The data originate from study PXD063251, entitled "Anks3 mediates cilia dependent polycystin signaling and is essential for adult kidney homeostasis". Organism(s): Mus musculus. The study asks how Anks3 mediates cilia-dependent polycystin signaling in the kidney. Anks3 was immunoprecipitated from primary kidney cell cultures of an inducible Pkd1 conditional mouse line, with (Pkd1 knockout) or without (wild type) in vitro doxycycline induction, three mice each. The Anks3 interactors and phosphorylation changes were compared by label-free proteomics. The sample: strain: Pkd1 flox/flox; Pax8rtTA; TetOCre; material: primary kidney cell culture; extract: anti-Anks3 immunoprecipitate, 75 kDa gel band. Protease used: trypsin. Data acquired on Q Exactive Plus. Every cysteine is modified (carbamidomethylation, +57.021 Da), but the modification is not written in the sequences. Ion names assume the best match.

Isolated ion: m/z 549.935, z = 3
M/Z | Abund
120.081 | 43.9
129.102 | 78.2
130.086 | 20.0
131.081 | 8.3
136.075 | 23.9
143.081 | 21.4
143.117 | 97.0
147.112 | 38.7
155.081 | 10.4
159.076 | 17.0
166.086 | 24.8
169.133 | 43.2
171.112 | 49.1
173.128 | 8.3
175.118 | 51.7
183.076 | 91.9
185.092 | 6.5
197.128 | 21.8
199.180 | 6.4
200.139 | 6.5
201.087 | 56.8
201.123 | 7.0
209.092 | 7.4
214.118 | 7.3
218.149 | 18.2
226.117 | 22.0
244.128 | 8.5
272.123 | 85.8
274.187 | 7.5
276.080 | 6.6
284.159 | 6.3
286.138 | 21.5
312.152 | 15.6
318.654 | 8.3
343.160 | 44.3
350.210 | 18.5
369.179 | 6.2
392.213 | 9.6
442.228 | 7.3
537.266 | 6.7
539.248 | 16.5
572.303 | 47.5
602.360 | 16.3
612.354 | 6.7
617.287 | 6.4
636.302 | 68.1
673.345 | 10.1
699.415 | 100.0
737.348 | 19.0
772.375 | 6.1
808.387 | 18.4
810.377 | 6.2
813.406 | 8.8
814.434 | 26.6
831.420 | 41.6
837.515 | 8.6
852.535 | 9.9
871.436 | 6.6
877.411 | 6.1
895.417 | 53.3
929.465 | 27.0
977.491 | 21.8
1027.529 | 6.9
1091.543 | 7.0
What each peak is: 129.102 y1-18; 130.086 y1-17; 147.112 y1; 183.076 b2-18; 201.087 b2; 214.118 internal AAA; 244.128 a3; 272.123 b3; 284.159 internal PVS; 286.138 internal AVD; 312.152 internal VDP; 318.654 y6^2; 343.160 b4; 369.179 y7^2; 392.213 y4; 442.228 b5; 537.266 y11-18^2; 539.248 y5; 572.303 y6-64; 636.302 y6; 737.348 y7; 808.387 y8; 831.420 y9-64; 877.411 y9-18; 895.417 y9; 1091.543 y11
Candidate: [Acetyl]-SAAAVDPVSATPM[Oxidation]TGSK, very strong
Modified residues: acetylation on the N-terminus and oxidation on M13
Elemental formula: C68H114N18O27S
Calculated mass: 1646.7822 Da
Explained intensity: 50%
Cleavages seen: 12 of 16
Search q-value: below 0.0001
Protein match: Pre-mRNA-splicing factor SLU7 (Slu7, Q8BHJ9)
Organism: Mus musculus
Order not shown by the fragments: S1-A2, P7-V8, T14-S16